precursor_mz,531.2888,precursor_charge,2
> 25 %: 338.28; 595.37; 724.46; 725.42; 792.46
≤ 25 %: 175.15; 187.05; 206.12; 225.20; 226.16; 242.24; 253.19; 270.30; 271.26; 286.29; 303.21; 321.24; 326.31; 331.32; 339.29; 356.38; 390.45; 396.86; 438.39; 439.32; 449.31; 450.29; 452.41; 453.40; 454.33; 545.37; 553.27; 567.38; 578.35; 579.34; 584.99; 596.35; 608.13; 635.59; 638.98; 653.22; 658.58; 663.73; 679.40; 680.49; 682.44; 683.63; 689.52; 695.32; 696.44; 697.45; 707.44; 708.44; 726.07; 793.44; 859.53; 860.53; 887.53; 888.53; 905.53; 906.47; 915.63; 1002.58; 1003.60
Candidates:
  RIPVEEYR (99%)
Chemical formula: C47H76N14O14
Calculated monoisotopic mass: 1060.5665 Da
Intensity explained: 71%
Bonds covered: 7 of 7
Protein match: DNA gyrase subunit A (gyrA, Q6MRR7)
Taxon: Bdellovibrio bacteriovorus
Neutral mass: 1060.563 Da
Peak labels: y1 at 175.15, a2 at 242.24, b2-NH3 at 253.19, b2 at 270.30, y2-NH3 at 321.24, y2 at 338.28, y6++ at 396.86, a4 at 438.39, a5 at 567.38, b5 at 595.37, y4 at 596.35, y5 at 695.32, a6 at 696.44, b6-NH3 at 707.44, b6-NH3 isotope at 708.44, b6 at 724.46, b6 isotope at 725.42, y6 at 792.46, y6 isotope at 793.44, a7 at 859.53, b7 at 887.53, y7 at 905.53, y7 isotope at 906.47

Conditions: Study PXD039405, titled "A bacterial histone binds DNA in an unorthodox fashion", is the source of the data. Recorded for this sample: organism: Bdellovibrio bacteriovorus; material: cells; extract: sucrose gradient top fraction (soluble cytosolic proteins); method: LTQ Orbitrap Velos, CID, 120 min stepped gradient. Peptides were produced with trypsin as the protease. Fragmentation used: CID. Fragment m/z values are accurate only to about 0.5.